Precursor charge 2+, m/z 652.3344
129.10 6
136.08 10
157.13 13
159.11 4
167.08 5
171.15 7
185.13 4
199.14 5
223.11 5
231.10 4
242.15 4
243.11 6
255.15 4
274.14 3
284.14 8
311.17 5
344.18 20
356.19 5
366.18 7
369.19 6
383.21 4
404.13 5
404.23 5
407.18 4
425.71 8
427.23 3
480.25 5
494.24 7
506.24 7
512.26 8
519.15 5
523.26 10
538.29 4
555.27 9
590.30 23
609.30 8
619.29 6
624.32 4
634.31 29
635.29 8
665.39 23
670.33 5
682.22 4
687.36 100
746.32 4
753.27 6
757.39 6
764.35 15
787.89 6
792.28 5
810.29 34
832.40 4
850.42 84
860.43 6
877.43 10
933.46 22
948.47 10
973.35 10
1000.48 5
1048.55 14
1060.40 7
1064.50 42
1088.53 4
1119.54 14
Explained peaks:
* 157.13 = a2
* 185.13 = b2
* 231.10 = y2-H2O
* 242.15 = b3
* 356.19 = b4
* 427.23 = b5
* 764.35 = y6
* 860.43 = y7-NH3
* 877.43 = y7
* 948.47 = y8
* 1119.54 = y10
Suggested sequence: AIGNALKSWNET (confidence 65%)
Measured neutral mass: 1302.654 Da

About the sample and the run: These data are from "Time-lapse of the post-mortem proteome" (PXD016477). Material from Mus musculus was analysed. Recorded for this sample: strain: CBB6F1; material: mandible (dentary); genotype: wild type; treatment: post-mortem at 21 °C; time: 24 h post-mortem. Protease for the digest: trypsin. Which instrument? Q Exactive.